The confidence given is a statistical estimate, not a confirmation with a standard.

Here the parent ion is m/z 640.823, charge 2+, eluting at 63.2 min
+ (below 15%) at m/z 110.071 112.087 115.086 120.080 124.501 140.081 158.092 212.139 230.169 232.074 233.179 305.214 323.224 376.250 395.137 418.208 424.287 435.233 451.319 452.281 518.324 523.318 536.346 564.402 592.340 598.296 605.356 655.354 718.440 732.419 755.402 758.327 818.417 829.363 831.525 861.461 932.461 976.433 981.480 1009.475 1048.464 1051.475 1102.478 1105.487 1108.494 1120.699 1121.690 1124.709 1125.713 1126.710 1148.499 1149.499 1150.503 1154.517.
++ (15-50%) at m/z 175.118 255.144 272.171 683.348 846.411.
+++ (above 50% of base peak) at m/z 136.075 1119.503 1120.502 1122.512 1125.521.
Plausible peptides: {"(tmtpro)-FAC(cam)YYPR": "99%"}
Elemental formula: C54[13C]7H86N12[15N]2O14S; Calculated mass: 1279.6344 Da; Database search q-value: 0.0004; Observed mass: 1279.631 Da; Order taken from the database: none
Peak identities: y1 (175.12); y2 (272.17); y3 (435.23); y4 (598.30); y5 (758.33); y6 (829.36); b1 (452.28); b2 (523.32); b3 (683.35); b4 (846.41); b5 (1009.48); y1-NH3 (158.09); y2-NH3 (255.14); y3-NH3 (418.21); a1 (424.29); a3 (655.35); a4 (818.42); a5 (981.48); internal AC(cam)Y (395.14); immonium R-NH3 (112.09); immonium F (120.08); immonium Y (136.08); cleaved tag (305.21)

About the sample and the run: Source organism: Homo sapiens. Peptides were produced with trypsin as the protease. Instrument used: Orbitrap Exploris 480. Fragmentation used: HCD.